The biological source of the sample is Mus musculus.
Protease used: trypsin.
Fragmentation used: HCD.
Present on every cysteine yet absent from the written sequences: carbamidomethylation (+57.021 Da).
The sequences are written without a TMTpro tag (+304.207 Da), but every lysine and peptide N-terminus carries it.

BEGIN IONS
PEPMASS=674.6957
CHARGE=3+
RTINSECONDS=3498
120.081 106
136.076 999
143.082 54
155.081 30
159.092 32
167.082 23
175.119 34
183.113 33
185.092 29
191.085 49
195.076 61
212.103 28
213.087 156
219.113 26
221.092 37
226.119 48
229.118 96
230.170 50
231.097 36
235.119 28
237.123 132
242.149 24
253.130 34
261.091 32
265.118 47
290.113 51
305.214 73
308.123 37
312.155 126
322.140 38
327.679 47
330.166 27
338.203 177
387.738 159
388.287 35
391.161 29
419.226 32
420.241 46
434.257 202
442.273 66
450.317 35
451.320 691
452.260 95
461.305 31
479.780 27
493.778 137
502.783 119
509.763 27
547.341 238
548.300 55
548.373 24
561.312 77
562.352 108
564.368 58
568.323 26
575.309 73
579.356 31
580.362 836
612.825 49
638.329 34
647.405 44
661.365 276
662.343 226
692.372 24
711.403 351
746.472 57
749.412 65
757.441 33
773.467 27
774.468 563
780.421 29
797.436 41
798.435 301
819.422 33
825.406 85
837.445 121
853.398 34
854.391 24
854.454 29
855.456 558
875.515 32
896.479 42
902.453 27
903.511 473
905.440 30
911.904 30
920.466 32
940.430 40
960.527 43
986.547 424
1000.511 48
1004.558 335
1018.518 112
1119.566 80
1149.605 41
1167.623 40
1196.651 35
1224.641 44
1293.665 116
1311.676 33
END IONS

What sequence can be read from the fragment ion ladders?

The precursor m/z of 674.6957 at charge 3+ translates to a neutral mass of 2021.065 Da.

y ladder, read from the C-terminal end, beginning with water plus a proton (19.018):
y1 451.320: +432.302 = K(+304.21)
y2 580.362: +129.042 = E
y3 711.403: +131.041 = M
y4 798.435: +87.032 = S
y5 855.456: +57.021 = G
y6 1018.518: +163.062 = Y
y7 1119.566: +101.048 = T
Whole peptide (MH+) minus the last y ion: 902.51 = an unassigned stretch

b series, read from the N-terminus, starting from a proton (1.007):
b1 434.257: +433.250 = E with the terminal +304.21
b2 547.341: +113.084 = L/I
b4 774.468: +227.127 = a gap that fits A + R, or L/I + N, or Q + V (order open)
b5 903.511: +129.043 = E
b6 1004.558: +101.047 = T
b7 1167.623: +163.065 = Y
b8 1224.641: +57.018 = G
b9 1311.676: +87.035 = S
Between the last b ion and the whole peptide (MH+ - H2O): 692.39 = an unassigned stretch

Reading, N- to C-terminus: EL[gap 227.127]ETYGSMEK (unresolved stretches are given as masses). Each L may be isoleucine.

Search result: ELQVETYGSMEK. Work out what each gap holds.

- QV: calculated 227.127, observed 227.127
Whole peptide: calculated 2021.064 Da, measured 2021.065.

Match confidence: 0.99
Peak annotations: {"imm Y": 136.076, "y2": 580.362, "y1": 451.320, "b4": 774.468, "y5": 855.456, "b5": 903.511, "b6-H2O": 986.547, "y3": 711.403, "b6": 1004.558, "y4": 798.435, "b2": 547.341, "b1": 434.257, "internal ET-H2O": 213.087, "internal TY-CO": 237.123, "internal VET-H2O": 312.155, "y5-H2O": 837.445, "b9-H2O": 1293.665, "y6": 1018.518, "y2-H2O": 562.352, "internal VE": 229.118, "y7": 1119.566, "whole tag": 305.214, "a4": 746.472, "internal YGS-H2O": 290.113, "y6-H2O": 1000.511, "internal TY": 265.118, "a3": 647.405, "b8": 1224.641, "b7-H2O": 1149.605, "b7": 1167.623, "internal TYG": 322.140, "internal YGS": 308.123, "internal YG": 221.092, "internal ET": 231.097, "a8": 1196.651, "b9": 1311.676, "b4-NH3": 757.441, "a5": 875.515, "y5-H2O++": 419.226, "internal ME": 261.091, "y4-H2O": 780.421, "internal VET": 330.166, "y6++": 509.763, "internal LQ": 242.149}